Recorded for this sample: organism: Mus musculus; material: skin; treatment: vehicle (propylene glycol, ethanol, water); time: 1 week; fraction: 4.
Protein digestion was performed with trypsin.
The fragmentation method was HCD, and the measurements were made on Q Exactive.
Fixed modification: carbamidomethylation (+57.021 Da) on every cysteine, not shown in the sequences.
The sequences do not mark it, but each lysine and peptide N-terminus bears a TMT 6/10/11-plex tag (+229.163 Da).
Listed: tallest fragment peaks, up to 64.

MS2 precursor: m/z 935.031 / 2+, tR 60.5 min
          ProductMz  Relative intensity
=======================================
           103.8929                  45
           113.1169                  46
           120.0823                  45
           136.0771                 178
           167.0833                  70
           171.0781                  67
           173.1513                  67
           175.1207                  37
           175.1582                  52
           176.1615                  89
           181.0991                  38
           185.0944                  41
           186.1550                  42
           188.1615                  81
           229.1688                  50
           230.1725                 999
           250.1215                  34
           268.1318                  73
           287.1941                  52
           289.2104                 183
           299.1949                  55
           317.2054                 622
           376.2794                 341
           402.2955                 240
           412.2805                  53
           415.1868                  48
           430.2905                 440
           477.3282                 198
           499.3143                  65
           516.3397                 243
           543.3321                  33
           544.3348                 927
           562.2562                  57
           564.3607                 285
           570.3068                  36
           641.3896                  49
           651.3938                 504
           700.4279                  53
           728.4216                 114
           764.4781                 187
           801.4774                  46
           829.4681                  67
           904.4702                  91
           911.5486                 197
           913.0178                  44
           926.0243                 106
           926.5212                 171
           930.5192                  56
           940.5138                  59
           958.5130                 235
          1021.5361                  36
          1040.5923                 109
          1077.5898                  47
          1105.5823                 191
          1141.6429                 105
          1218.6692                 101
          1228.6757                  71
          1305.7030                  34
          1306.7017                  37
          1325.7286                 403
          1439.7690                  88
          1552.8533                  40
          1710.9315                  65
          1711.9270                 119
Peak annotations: 120.0823 -> F immonium, 167.0833 -> int(PS-H2O), 185.0944 -> int(PS), 230.1725 -> whole tag, 289.2104 -> a1, 317.2054 -> b1, 376.2794 -> y1, 402.2955 -> a2, 412.2805 -> b2-H2O, 415.1868 -> int(PSTE), 430.2905 -> b2, 477.3282 -> y2, 516.3397 -> a3, 544.3348 -> b3, 562.2562 -> int(PSTEF), 564.3607 -> y3, 641.3896 -> b4, 651.3938 -> y4, 700.4279 -> a5, 728.4216 -> b5, 764.4781 -> y5, 801.4774 -> a6, 829.4681 -> b6, 911.5486 -> y6, 926.0243 -> precursor-H2O++, 926.5212 -> precursor-NH3++, 930.5192 -> a7, 958.5130 -> b7, 1040.5923 -> y7, 1077.5898 -> a8, 1105.5823 -> b8, 1141.6429 -> y8, 1218.6692 -> b9, 1228.6757 -> y9, 1305.7030 -> b10, 1306.7017 -> b10 iso1, 1325.7286 -> y10, 1439.7690 -> y11, 1552.8533 -> y12
Best candidate: SLNPSTEFISSTK 99%
Formula: C77[13C]8H139N17[15N]2O27
Theoretical neutral mass: 1868.0297 Da
Matched intensity: 83%
Backbone bonds with an ion: 12 of 12
Residues whose order the peaks leave open: none